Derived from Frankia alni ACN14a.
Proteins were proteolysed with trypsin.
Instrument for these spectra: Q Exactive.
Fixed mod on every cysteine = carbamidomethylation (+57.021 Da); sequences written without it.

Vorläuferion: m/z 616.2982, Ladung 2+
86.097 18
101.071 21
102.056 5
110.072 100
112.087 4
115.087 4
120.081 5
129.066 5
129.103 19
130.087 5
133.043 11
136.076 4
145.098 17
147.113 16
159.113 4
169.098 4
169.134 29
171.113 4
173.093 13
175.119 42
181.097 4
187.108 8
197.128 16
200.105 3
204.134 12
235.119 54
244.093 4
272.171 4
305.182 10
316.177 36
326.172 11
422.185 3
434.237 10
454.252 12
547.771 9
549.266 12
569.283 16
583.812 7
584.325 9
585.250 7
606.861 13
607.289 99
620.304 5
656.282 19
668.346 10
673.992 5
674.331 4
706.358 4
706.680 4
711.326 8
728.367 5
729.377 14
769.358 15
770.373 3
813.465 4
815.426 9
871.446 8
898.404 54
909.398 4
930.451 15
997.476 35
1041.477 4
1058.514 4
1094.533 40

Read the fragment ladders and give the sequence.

With a charge of 2+, the precursor at m/z 616.2982 amounts to 1230.582 Da as a neutral molecule.

In the y series, reading runs from the C-terminus and begins at water plus a proton (19.018):
y1 175.119: +156.101 = R
y3 422.185: +247.066 = a gap consistent with C(+57.02) + S
y4 585.250: +163.065 = Y
y5 656.282: +71.032 = A
y6 769.358: +113.076 = L/I
y7 898.404: +129.046 = E
y8 997.476: +99.072 = V
y9 1094.533: +97.057 = P
Last y ion to MH+: 137.06 = H

Putting the steps together: HPVELAY(247.066 Da)R. This is not a full sequence. Read L as L or I.

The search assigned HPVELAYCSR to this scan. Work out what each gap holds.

C[Carbamidomethyl]S accounts for the 247.066 gap (calc. 247.063).
Total: 1230.582 Da calculated, 1230.582 Da from the precursor.

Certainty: very high
Peaks accounted for: 86.097 [imm(L/I)] | 102.056 [imm(E)] | 110.072 [imm(H)] | 112.087 [imm(R-NH3)] | 133.043 [imm(C(cam))] | 136.076 [imm(Y)] | 169.134 [int(PV-CO)] | 175.119 [y1] | 197.128 [int(PV)] | 235.119 [b2] | 316.177 [b3-H2O] | 326.172 [int(PVE)] | 422.185 [y3] | 547.771 [y9++] | 585.250 [y4] | 607.289 [precursor-H2O++] | 656.282 [y5] | 769.358 [y6] | 898.404 [y7] | 997.476 [y8] | 1094.533 [y9]